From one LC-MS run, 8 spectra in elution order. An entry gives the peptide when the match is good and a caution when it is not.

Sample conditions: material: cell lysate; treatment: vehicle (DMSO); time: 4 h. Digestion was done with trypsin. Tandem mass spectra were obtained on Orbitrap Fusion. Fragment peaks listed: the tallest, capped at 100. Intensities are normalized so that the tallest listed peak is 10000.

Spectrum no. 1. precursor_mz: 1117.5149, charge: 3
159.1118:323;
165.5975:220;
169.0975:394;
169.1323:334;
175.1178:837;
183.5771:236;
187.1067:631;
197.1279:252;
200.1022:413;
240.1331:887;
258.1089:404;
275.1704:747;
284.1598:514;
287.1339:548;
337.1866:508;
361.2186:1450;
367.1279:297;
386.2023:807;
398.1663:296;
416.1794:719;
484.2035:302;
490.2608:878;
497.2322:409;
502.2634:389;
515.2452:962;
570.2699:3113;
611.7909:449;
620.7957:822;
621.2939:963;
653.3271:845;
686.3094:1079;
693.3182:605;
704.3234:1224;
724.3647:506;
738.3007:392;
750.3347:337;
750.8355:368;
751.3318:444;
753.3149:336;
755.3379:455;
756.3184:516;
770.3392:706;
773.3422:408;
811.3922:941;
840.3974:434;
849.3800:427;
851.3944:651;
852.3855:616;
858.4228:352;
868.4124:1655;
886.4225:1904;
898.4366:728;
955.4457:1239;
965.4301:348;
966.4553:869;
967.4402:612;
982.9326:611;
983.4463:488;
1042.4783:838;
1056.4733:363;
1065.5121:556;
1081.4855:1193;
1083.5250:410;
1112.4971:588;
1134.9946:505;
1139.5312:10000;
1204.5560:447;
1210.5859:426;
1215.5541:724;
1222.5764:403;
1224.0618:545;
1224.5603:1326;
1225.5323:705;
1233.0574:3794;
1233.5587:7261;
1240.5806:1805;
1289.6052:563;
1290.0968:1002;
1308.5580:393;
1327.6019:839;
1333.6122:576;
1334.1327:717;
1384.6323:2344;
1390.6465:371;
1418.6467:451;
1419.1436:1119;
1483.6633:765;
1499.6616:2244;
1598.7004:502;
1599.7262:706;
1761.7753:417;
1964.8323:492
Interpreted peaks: y1 +R 175.1178, y2 +K[Carboxymethyl] 361.2186, y3 +E 490.2608, y4 +Y 653.3271, y5 +A 724.3647, y6 +S 811.3922, y8 +GS 955.4457, y9 +S 1042.4783, y10 +P 1139.5312, y10++ 570.2699, y11 +T 1240.5806, y11++ 620.7957, y12 +S 1327.6019, y13 +G 1384.6323, y14 +D 1499.6616, y14++ 750.3347, y16 +YV 1761.7753, y21++ 1134.9946, y23++ +PV 1233.0574, y24++ +L 1289.6052, y27++ +GNS 1418.6467, b2 +VS 187.1067, b4 +AQ 386.2023, b5 +E 515.2452, b7 +GN 686.3094, b8 +S 773.3422, b9 +L 886.4225, y11-H2O 1222.5764, y11-H2O++ 611.7909, y23-H2O++ 1224.0618, b2-H2O 169.0975, b3-H2O 240.1331, b5-H2O 497.2322, b8-H2O 755.3379, b8-NH3 756.3184, b9-H2O 868.4124, b10-NH3 966.4553, b11-NH3 1065.5121, a2 159.1118, internal PV-CO 169.1323, internal PV 197.1279, internal AQ 200.1022, internal QE 258.1089, internal PVS 284.1598, internal SAQ 287.1339, internal SAQE 416.1794, internal PVSAF 502.2634, y11++ isotope 621.2939, y14++ isotope 750.8355, y14++ 2nd isotope 751.3318, y23-H2O++ isotope 1224.5603, y23++ isotope 1233.5587, y24++ isotope 1290.0968, y27++ isotope 1419.1436
Candidate: VSAQEGNSLPVSAFSDYVDGSTPSGSSAYEK[Carboxymethyl]R
P(correct): 75%
Next best: n/a

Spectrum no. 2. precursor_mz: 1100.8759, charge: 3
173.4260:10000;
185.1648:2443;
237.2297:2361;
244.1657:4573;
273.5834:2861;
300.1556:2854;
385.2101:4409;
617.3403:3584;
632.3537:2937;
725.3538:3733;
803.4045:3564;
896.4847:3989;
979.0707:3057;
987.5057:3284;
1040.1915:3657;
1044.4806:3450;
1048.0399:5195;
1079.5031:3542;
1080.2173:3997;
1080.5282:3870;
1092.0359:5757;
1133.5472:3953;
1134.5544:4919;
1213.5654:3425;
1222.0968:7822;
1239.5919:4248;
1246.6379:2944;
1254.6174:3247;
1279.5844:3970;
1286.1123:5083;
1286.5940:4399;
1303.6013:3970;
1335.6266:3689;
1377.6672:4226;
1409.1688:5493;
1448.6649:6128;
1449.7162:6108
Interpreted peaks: y6 617.3403, y11 1133.5472, y12 +L 1246.6379, b4 385.2101, b11 1134.5544, b27++ 1449.7162
Candidate: AIAEVFVEAM[Oxidation]GEEGKYAELLGKESDTNAGVR via the M+1 peak
P(correct): 60%
Next best: n/a

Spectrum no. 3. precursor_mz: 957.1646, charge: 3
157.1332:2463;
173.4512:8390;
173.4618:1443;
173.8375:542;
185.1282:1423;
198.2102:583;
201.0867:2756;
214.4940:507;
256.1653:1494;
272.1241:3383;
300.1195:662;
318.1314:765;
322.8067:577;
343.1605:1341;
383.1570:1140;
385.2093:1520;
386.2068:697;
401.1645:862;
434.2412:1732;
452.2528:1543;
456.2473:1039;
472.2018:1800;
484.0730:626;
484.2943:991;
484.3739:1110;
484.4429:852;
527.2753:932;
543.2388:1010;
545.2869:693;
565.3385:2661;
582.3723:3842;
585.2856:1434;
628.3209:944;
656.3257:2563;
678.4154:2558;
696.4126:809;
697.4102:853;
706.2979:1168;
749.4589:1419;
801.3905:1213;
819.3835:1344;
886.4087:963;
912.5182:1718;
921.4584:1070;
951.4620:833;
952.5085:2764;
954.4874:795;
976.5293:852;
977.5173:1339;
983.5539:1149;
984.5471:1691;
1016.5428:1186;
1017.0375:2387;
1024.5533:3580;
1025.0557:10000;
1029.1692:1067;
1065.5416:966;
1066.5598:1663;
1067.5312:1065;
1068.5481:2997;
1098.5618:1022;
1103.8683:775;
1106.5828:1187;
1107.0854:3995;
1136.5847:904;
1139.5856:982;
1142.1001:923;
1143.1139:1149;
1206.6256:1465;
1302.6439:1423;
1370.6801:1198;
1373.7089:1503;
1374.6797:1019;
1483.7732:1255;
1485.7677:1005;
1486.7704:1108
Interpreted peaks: y5 582.3723, y6 +N[+0.9840] 697.4102, y9 +PC[+58.0055]I 1068.5481, y10 +A 1139.5856, y11 +Y 1302.6439, y12 +A 1373.7089, y13 +I 1486.7704, y18++ 977.5173, y21++ +AYP 1143.1139, b2 +AI 185.1282, b3 +A 256.1653, b4 +E 385.2093, b5 +A 456.2473, b6 +E 585.2856, b7 +A 656.3257, b8 +Y 819.3835, y5-NH3 565.3385, y8-NH3 954.4874, y19-H2O++ 1017.0375, y20-H2O++ 1098.5618, b8-H2O 801.3905, a2 157.1332, internal AEA 272.1241, internal AEAE 401.1645, internal PGPSL 452.2528
Candidate: AIAEAEAYPGPSLIIAYAPC[+58.0055]IN[+0.9840]HGIKK
P(correct): 80%
Next best: n/a

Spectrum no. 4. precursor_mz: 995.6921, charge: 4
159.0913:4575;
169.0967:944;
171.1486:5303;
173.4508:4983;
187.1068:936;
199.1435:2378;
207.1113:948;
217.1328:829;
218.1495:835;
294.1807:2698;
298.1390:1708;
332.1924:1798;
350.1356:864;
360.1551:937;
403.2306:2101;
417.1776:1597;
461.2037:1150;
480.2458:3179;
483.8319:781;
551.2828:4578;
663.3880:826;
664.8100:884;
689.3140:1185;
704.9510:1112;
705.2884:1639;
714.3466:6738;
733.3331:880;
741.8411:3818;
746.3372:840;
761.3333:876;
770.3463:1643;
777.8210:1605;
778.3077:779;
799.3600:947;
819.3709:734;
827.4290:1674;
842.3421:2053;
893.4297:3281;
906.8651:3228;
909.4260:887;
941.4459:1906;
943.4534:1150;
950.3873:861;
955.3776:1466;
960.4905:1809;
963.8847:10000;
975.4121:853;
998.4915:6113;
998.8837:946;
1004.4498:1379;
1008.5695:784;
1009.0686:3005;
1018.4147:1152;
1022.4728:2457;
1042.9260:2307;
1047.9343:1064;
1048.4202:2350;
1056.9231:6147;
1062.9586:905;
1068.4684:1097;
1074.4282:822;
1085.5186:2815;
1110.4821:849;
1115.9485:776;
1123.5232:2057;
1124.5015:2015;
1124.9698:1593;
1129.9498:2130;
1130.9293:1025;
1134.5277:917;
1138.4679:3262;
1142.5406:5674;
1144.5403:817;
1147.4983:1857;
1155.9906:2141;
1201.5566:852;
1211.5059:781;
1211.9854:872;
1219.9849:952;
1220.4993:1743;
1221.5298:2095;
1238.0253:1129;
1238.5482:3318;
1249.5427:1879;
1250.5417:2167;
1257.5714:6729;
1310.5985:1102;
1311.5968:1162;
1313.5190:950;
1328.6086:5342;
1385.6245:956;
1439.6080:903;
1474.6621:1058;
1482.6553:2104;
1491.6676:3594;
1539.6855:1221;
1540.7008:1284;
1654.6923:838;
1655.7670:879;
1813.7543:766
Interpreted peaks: y2 +FK 294.1807, y4 +GE 480.2458, y5 +A 551.2828, y6 +Y 714.3466, y7 +I 827.4290, y9 +GN 998.4915, y10 +S 1085.5186, y11 +G 1142.5406, y12 +D 1257.5714, y13 +A 1328.6086, y13++ 664.8100, y14 +Y 1491.6676, y14++ 746.3372, b2 +VV 199.1435, y13-H2O 1310.5985, y13-NH3 1311.5968, y14-NH3 1474.6621, y15-NH3++ 819.3709, a2 171.1486, internal YAD 350.1356, internal AEM[Oxidation]L 461.2037, Imm-W 159.0913
Candidate: VVAAEM[Oxidation]LDRDRYDDDEDNWYYADGSGNIYAGEFK via the M+1 peak
P(correct): 80%
Next best: VVAAEM[Oxidation]LDRDRYDDDEDN[Deamidated]WYYADGSGNIYAGEFK (prob. 10%)

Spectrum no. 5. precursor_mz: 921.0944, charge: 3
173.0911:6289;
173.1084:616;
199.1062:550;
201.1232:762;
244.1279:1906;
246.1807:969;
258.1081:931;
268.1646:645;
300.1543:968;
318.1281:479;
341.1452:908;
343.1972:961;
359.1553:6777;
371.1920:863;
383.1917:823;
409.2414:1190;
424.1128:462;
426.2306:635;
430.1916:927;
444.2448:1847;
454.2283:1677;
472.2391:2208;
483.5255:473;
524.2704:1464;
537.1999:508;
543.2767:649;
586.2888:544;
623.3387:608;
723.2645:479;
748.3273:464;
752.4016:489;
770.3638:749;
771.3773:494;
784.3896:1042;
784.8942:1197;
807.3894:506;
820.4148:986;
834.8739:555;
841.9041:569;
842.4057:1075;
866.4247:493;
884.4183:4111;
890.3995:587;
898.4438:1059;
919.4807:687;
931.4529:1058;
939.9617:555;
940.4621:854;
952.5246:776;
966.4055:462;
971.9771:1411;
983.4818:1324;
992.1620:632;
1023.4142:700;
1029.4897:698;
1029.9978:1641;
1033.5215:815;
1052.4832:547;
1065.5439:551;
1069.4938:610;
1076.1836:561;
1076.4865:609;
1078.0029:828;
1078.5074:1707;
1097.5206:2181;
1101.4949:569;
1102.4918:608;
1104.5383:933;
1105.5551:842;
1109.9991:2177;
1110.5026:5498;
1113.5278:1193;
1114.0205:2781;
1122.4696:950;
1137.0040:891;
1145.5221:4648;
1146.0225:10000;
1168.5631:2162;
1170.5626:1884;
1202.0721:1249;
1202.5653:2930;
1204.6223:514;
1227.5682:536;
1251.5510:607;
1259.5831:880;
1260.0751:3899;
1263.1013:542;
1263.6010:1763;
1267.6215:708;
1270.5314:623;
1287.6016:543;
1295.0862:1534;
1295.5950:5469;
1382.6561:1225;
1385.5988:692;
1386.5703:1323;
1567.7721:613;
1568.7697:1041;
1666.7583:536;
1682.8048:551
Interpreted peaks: y2 +VK 246.1807, y3 +Y 409.2414, y4 +D 524.2704, y5 +V 623.3387, y6 +M[+15.9949] 770.3638, y7 +N 884.4183, y8 +V 983.4818, y9 +N 1097.5206, y10 +A 1168.5631, y11 +V 1267.6215, y12 +D 1382.6561, y14 +GK 1567.7721, y14++ 784.3896, y15 +N[+0.9840] 1682.8048, y15++ 841.9041, y16++ +L 898.4438, y17++ +F 971.9771, y18++ +D 1029.4897, y19++ +C[+58.0055] 1109.9991, y20++ +A 1145.5221, y21++ +I 1202.0721, y22++ +D 1259.5831, y23++ +A 1295.0862, b2 +TA 173.0911, b3 +A 244.1279, b4 +D 359.1553, b5 +I 472.2391, b6 +A 543.2767, y7-CH4SO 820.4148, y8-CH4SO 919.4807, y9-CH4SO 1033.5215, y19-CH4SO++ 1078.0029, y19-NH3++ 1101.4949, y20-NH3++ 1137.0040, y22-CH4SO++ 1227.5682, b4-H2O 341.1452, b5-H2O 454.2283, b21-H2O++ 1110.5026, a5 444.2448, internal AAD 258.1081, internal ADI 300.1543, internal KDV 343.1972, internal AADI 371.1920, internal C[+58.0055]DF 424.1128, internal C[+58.0055]DFL 537.1999, y14++ isotope 784.8942, y15++ isotope 842.4057, y18++ isotope 1029.9978, y19-CH4SO++ isotope 1078.5074, y20++ isotope 1146.0225, y21++ isotope 1202.5653, y14 isotope 1568.7697
Candidate: TAADIAC[+58.0055]DFLN[+0.9840]GKDVANVNM[+15.9949]VDYVK
P(correct): 90%
Next best: n/a

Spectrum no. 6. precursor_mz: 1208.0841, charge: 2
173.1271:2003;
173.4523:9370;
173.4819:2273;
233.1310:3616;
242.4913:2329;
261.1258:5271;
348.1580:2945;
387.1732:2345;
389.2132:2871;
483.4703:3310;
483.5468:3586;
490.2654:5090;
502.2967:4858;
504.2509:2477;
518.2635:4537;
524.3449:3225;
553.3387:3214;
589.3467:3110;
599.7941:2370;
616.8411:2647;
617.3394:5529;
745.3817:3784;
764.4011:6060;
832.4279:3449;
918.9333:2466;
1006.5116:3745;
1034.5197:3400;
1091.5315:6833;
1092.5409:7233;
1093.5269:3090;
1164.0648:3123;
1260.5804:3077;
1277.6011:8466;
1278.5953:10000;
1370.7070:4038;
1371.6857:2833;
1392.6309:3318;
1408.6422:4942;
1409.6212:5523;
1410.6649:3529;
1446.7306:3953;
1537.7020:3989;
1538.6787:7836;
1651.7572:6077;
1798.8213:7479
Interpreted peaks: y3 +QNK 389.2132, y4 +I 502.2967, y6 +NE 745.3817, y7 +S 832.4279, y9 +TT 1034.5197, y10 +G 1091.5315, y12 +AN[Deamidated] 1277.6011, y13 +M 1408.6422, y14 +E 1537.7020, b2 +M[Oxidation]I 261.1258, b3 +S 348.1580, b5 +GL 518.2635, b6 +V 617.3394, b7 +F 764.4011, b9 +LE 1006.5116, y12-NH3 1260.5804, b4-H2O 387.1732, b16-H2O 1651.7572, a2 233.1310, a5 490.2654, y10 isotope 1092.5409, y12 isotope 1278.5953
Candidate: M[Oxidation]ISGLVFLEMAN[Deamidated]GTTSNEIQNK via the M+1 peak
P(correct): 90%
Next best: n/a
Stretches of unproven order: M1-I2, G4-L5, A11-N12, N17-E18, Q20-K22

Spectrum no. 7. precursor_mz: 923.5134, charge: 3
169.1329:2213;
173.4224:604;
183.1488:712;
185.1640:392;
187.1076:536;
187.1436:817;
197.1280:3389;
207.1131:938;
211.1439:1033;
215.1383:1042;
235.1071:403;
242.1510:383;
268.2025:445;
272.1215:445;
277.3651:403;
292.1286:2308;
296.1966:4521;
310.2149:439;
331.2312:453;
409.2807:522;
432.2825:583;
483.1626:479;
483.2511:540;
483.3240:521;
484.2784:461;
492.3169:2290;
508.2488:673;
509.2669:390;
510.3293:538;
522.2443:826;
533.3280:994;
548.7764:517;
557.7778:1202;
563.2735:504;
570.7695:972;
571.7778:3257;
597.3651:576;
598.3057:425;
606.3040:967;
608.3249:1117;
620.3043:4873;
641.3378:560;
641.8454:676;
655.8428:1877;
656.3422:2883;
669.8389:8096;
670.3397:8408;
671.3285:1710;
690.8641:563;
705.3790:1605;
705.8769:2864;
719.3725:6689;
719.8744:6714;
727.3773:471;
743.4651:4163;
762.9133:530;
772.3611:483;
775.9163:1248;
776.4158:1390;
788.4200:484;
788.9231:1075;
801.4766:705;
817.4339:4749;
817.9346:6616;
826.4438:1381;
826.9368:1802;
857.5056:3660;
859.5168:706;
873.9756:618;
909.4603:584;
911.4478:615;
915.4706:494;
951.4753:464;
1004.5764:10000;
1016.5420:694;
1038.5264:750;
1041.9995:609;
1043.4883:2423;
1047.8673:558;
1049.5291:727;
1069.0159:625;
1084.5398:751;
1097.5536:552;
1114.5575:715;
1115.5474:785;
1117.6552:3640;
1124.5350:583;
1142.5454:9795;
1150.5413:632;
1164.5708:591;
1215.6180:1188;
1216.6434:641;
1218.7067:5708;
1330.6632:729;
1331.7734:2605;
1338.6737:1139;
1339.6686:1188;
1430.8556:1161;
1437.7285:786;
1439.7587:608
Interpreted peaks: y3 +AIK 331.2312, y4 +T 432.2825, y5 +T 533.3280, y7 +PL 743.4651, y8 +N 857.5056, y9 +F 1004.5764, y10 +I 1117.6552, y11 +T 1218.7067, y12 +I 1331.7734, y13 +V 1430.8556, b5 508.2488, b9 1043.4883, b9++ 522.2443, b10 +V 1142.5454, b10++ 571.7778, b11++ +P 620.3043, b12 +V 1338.6737, b12++ 669.8389, b13 +V 1437.7285, b13++ 719.3725, b14++ +I 775.9163, b15++ +T 826.4438, b10-H2O 1124.5350, b10-NH3++ 563.2735, b15-H2O++ 817.4339, b15-NH3++ 817.9346, b16-H2O++ 873.9756, a10 1114.5575, internal VP-CO 169.1329, internal PL-CO 183.1488, internal IT-CO 187.1436, internal VP 197.1280, internal PL 211.1439, internal IT 215.1383, internal VPV 296.1966, internal PVVI 409.2807, internal PLTTA 484.2784, internal PVVIT 510.3293, b12++ isotope 670.3397, b13++ isotope 719.8744, b14++ isotope 776.4158, b12 isotope 1339.6686
Candidate: GVVDHYK[Carboxymethyl]GEVPVVITIFNPLTTAIK
P(correct): 70%
Next best: n/a

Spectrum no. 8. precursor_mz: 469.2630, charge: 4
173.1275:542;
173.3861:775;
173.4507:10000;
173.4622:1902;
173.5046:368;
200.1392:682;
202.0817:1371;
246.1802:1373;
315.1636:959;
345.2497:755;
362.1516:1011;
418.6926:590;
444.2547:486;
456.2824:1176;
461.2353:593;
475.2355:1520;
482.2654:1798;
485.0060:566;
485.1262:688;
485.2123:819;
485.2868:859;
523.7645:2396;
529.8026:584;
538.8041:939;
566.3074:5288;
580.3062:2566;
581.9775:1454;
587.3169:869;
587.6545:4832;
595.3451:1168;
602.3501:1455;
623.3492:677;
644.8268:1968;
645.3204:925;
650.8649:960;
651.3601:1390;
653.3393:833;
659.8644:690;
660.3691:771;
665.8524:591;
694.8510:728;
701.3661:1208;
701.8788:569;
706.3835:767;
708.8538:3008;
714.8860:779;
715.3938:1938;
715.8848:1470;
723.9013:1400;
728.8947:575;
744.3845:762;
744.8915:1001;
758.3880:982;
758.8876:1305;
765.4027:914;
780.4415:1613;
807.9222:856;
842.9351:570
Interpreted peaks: no ion series assigned
Candidate: not identified